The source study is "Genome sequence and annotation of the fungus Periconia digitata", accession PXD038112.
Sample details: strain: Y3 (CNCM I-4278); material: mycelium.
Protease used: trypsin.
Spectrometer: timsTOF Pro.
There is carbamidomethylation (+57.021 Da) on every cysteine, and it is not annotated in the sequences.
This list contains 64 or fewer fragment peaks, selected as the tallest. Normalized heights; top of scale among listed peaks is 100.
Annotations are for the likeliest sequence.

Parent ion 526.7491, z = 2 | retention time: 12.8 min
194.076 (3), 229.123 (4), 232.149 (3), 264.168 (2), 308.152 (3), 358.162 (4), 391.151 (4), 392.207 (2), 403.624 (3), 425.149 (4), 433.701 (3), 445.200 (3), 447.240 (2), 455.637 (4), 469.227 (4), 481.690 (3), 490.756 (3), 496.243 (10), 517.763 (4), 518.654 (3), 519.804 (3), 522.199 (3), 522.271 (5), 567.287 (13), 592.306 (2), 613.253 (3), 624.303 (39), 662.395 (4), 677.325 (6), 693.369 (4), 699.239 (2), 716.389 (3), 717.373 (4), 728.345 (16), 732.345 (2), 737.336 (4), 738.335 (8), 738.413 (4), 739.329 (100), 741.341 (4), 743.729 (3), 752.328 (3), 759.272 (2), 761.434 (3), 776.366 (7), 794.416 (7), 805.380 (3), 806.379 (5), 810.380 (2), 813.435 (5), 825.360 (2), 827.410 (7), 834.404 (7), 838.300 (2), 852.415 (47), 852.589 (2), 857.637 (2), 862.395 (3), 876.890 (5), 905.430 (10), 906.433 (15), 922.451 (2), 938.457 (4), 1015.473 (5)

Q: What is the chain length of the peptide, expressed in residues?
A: It has 10 residues.

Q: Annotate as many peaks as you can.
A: 496.24 [y4+], 567.29 [y5+], 624.30 [y6+], 739.33 [y7+], 852.42 [y8+], 834.40 [y8-H2O+]

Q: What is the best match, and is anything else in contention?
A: AELDGAYGTR
Match probability: 99%
Other contenders: -